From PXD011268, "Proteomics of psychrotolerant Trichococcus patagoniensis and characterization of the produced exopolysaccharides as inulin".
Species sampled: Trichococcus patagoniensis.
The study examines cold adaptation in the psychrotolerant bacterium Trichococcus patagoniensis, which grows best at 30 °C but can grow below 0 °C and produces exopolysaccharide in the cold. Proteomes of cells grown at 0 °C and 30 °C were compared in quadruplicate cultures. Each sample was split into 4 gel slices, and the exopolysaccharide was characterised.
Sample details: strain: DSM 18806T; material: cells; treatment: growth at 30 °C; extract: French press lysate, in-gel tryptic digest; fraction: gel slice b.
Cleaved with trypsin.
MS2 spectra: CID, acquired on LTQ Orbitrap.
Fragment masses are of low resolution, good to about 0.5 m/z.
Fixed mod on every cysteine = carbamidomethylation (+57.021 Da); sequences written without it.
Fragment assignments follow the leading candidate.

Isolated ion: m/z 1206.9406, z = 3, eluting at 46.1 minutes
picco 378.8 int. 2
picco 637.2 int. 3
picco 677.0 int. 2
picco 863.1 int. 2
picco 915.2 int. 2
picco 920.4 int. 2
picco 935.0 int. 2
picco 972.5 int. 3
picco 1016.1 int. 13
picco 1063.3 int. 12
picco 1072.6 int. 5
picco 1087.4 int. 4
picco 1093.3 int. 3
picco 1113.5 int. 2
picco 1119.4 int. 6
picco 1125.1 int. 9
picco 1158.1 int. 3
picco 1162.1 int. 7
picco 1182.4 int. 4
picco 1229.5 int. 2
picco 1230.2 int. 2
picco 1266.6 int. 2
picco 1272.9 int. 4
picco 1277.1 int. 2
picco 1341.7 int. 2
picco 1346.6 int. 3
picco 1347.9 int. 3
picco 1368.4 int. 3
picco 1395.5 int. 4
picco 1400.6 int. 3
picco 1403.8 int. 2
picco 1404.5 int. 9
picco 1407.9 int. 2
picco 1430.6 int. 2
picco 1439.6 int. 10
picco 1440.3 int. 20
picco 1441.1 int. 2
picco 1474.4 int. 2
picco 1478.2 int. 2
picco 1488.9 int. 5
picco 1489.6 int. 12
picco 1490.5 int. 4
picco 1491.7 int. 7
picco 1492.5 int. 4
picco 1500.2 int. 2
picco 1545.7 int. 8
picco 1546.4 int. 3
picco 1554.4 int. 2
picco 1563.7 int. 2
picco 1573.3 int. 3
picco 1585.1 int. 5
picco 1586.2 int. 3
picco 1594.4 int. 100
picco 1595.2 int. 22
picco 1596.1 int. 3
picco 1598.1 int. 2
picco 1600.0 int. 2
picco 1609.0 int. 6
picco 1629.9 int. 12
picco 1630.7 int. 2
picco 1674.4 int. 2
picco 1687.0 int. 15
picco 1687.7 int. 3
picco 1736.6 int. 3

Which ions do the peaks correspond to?
- 637.2: y6
- 1182.4: y11
- 972.5: y17++
- 1016.1: y18++
- 1072.6: y19++
- 1346.6: y24++
- 1404.5: y25++
- 1439.6: y26++
- 1489.6: y27++
- 1545.7: y28++
- 1594.4: y29++
- 1063.3: y29+++
- 1629.9: y30++
- 1687.0: y31++
- 1125.1: y31+++
- 1158.1: y32+++
- 1162.1: b21++
- 1491.7: b27++
- 1573.3: b28++
- 1609.0: b29++

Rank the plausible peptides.
  FVNAPIVADM[Oxidation]SSNILSNRYDVNDFGLIYAGAQK | 0.99

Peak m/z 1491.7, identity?
m/z 1491.7 is assigned as b27++, that is, the first 27 residues (FVNAPIVADMSSNILSNRYDVNDFGLI), charge 2+.

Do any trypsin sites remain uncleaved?
Missed sites: 1, after R18.

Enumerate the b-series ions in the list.
b21, b27, b28 and b29.